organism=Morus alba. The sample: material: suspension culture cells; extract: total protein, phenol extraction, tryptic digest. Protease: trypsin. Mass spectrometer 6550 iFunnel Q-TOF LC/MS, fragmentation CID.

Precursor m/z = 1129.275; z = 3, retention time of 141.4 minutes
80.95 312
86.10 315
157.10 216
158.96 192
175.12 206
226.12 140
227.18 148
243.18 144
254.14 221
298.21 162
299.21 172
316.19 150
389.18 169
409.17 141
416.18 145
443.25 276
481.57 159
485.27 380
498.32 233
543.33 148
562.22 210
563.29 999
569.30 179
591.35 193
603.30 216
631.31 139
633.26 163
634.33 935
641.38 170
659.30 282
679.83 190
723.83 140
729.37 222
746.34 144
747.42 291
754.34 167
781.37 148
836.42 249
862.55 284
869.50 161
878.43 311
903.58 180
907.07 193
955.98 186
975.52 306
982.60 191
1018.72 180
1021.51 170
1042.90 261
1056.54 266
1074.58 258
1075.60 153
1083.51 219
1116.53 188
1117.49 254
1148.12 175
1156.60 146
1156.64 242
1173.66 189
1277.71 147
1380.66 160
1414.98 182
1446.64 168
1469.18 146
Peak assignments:
| m/z | ion |
|---|---|
| 86.10 | imm L/I |
| 175.12 | y1 |
| 298.21 | int LLA |
| 389.18 | int PYQ |
| 485.27 | int K(+43.01)VVD |
| 563.29 | y4 |
| 631.31 | b6 |
| 634.33 | y5 |
| 747.42 | y6 |
| 975.52 | y8 |
| 1074.58 | y9 |
| 1156.60 | b21^2 |
| 1156.64 | y10-NH3 |
| 1173.66 | y10 |
Peptide call: EAPSFVEQATEQQILVTGIK(+43.01)VVDLLAPYQR, probability 0.40
Precursor neutral mass: 3384.803 Da